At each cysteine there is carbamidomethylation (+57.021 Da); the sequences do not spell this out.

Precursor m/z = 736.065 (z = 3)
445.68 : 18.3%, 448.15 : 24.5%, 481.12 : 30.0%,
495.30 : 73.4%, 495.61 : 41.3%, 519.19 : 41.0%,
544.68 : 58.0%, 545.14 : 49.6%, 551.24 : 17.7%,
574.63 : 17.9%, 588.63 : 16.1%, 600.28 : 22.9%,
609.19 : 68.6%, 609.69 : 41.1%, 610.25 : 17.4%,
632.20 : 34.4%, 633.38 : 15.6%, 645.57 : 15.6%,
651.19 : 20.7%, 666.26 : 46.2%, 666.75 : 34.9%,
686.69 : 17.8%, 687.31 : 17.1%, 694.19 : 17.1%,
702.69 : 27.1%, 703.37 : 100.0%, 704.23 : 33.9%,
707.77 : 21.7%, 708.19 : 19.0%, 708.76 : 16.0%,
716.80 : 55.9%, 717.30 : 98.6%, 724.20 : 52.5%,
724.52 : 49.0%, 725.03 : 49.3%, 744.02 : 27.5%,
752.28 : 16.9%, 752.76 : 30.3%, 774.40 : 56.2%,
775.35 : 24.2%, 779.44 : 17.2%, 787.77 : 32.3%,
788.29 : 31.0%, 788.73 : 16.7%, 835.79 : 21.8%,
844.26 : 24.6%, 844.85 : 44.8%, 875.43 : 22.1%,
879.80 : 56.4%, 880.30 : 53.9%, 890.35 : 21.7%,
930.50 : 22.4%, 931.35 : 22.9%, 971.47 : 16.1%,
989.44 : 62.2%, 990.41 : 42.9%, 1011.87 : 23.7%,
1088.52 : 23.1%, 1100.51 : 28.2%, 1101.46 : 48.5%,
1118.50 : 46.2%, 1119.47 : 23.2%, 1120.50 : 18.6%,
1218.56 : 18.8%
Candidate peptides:
1. ALAPHSGQQVVENTAAIATSLK - confident, 99%
Chemical formula: C95H160N28O32
Calculated mass: 2205.1753 Da
Explained intensity: 55%
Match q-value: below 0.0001
Observed mass: 2205.173 Da
Order not fixed by the main ion series: A1-A3, P4-Q9, E12-N13, S20-K22
What each peak is:
mz,ion
445.68,b9^2
448.15,y4
495.30,b10^2 or y10^2
519.19,y5
544.68,b11^2
600.28,b12-18^2 or y12-18^2
609.19,b12^2 or y12^2
632.20,y6
633.38,y6+i
651.19,y19^3
666.26,b13^2
703.37,y7
704.23,y7+i
707.77,b14-18^2
717.30,b14^2
752.76,b15^2
774.40,y8
775.35,y8+i
787.77,b16^2
844.85,b17^2
875.43,y9
879.80,b18^2
890.35,b9
930.50,b19^2
971.47,b10-18 or y10-18
989.44,y10 or b10
1088.52,b11
1100.51,y11-18
1118.50,y11
1119.47,y11+i

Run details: The sample derives from Rhizobium cf. leguminosarum. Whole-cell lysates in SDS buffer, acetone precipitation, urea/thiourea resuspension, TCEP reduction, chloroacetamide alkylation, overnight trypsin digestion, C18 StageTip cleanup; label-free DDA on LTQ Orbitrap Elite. Conditions of this sample: material: whole cell lysate; treatment: sulfoquinovose. Protein cleavage by trypsin. MS/MS on LTQ Orbitrap Elite, fragmentation by CID. Fragment masses are of low resolution, good to about 0.5 m/z.